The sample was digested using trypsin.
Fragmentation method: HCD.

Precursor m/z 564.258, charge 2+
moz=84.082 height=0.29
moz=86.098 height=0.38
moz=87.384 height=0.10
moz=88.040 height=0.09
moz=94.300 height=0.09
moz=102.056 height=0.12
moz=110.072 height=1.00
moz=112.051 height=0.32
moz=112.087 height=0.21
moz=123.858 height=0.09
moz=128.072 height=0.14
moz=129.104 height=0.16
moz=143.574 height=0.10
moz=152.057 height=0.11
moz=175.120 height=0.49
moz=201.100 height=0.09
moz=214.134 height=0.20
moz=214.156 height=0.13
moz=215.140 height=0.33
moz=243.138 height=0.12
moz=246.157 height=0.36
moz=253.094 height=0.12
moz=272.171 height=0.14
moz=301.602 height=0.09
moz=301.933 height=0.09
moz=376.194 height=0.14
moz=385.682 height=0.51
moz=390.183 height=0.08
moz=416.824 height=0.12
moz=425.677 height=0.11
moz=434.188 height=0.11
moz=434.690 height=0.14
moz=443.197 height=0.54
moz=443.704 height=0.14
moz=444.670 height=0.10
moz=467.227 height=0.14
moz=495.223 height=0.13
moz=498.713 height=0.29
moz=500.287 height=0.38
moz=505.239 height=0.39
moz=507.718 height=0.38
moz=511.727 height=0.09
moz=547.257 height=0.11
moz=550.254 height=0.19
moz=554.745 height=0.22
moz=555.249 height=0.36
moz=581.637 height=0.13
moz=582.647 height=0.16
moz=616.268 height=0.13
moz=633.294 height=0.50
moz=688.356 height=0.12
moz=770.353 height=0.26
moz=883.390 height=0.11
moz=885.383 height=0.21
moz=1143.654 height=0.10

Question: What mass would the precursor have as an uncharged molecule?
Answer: 1126.501 Da, obtained as 2 × (m/z − 1.00728).

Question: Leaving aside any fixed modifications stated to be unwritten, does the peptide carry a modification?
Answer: Yes, it is modified: deamidation on N3.

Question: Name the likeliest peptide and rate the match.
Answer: LEN[Deamidated]HQENSR (near certain, 99%)

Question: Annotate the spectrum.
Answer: 86.098: L/I immonium, 102.056: E immonium, 110.072: H immonium, 112.087: R-NH3 immonium, 175.120: y1, 215.140: a2, 243.138: b2, 253.094: int. N[Deamidated]H, 376.194: y3, 385.682: y6++, 434.188: y7-H2O++, 443.197: y7++, 467.227: a4, 495.223: b4, 498.713: y8-H2O++, 505.239: y4, 507.718: y8++, 555.249: precursor-H2O++, 616.268: y5-NH3, 633.294: y5, 770.353: y6, 885.383: y7

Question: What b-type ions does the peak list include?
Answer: b2 and b4.

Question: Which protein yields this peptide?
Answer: Cell growth-regulating nucleolar protein (LYAR, Q9NX58), residues 208 to 216.